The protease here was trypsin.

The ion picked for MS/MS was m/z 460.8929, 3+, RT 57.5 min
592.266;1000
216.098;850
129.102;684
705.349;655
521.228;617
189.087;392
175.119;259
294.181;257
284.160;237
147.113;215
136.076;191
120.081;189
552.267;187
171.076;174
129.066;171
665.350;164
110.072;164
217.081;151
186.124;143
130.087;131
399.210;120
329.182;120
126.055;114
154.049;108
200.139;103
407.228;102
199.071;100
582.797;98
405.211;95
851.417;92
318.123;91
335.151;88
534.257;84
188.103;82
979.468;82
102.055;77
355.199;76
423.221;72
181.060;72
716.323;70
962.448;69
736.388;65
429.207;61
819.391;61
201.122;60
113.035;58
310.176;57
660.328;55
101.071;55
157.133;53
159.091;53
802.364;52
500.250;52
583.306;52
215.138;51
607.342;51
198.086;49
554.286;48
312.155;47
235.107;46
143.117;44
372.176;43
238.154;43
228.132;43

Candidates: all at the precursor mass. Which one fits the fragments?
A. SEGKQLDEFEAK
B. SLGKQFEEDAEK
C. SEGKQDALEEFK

Choose C, SEGKQDALEEFK. Matches (b and y ions) = 7 for A, 2 for B and 12 for C.

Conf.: near certain
Labelled peaks: 147.113 is y1, 294.181 is y2, 423.221 is y3, 552.267 is y4, 665.350 is y5, 736.388 is y6, 851.417 is y7, 979.468 is y8, 554.286 is y9++, 582.797 is y10++, 217.081 is b2, 716.323 is b7, 129.102 is y1-H2O, 130.087 is y1-NH3, 405.211 is y3-H2O, 534.257 is y4-H2O, 962.448 is y8-NH3, 199.071 is b2-H2O, 189.087 is a2, 372.176 is internal LEE, 429.207 is internal GKQD, 101.071 is Q immonium, 102.055 is E immonium, 120.081 is F immonium
Likely interfering peptide: TNIAWC[Carbamidomethyl]R (2+), giving 175.119 is y1, 216.098 is b2, 329.182 is b3, 335.151 is y2, 521.228 is y3, 592.266 is y4, 705.349 is y5, 819.391 is y6